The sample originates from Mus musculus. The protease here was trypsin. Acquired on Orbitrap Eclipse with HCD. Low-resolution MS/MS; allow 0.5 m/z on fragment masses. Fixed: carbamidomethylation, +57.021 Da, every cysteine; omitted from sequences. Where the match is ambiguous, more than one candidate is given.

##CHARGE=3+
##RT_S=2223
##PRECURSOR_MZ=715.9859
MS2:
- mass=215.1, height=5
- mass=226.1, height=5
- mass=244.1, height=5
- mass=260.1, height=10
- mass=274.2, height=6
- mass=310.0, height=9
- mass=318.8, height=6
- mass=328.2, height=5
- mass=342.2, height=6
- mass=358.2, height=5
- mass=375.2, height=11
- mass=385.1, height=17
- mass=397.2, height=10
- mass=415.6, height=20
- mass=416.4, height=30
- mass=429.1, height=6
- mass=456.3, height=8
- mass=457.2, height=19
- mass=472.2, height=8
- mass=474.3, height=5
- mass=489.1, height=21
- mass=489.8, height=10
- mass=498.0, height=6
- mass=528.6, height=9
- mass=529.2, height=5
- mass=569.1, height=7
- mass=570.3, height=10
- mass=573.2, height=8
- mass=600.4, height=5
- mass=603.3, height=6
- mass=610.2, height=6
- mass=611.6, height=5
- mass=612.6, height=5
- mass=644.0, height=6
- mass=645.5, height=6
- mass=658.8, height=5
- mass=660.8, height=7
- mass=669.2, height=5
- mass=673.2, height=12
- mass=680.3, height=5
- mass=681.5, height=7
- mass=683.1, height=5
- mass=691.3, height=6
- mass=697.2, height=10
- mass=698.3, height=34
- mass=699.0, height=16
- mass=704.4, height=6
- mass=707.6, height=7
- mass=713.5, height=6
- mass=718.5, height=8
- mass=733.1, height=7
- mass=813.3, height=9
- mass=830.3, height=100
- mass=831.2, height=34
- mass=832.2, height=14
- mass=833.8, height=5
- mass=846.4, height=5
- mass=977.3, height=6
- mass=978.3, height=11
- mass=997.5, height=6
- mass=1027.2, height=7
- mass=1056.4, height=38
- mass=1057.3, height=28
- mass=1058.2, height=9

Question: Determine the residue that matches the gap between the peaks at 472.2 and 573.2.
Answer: The interval measures 101.0 and matches threonine (T), residue mass 101.0.

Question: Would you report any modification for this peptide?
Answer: None.

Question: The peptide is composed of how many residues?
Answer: It contains 17 residues.

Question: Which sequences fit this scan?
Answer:
#1 RVEPQSEDDLFPCTCHR (confidence 0.99)

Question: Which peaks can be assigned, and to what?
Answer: y3 (472.2); y4 (573.2); y6 (830.3); y6^2 (415.6); y7 (977.3); y7^2 (489.1); y9^2 (603.3); y10^2 (660.8); b3 (385.1); b5 (610.2); b6 (697.2); b9 (1056.4); b9^2 (528.6); b11^2 (658.8); y6-NH3 (813.3); b6-NH3 (680.3); b12-H2O^2 (698.3); y6 isotope (831.2); b9 isotope (1057.3)

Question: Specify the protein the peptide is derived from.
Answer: Protein O-glucosyltransferase 2 (Poglut2, Q9JHP7), residues 479 to 495.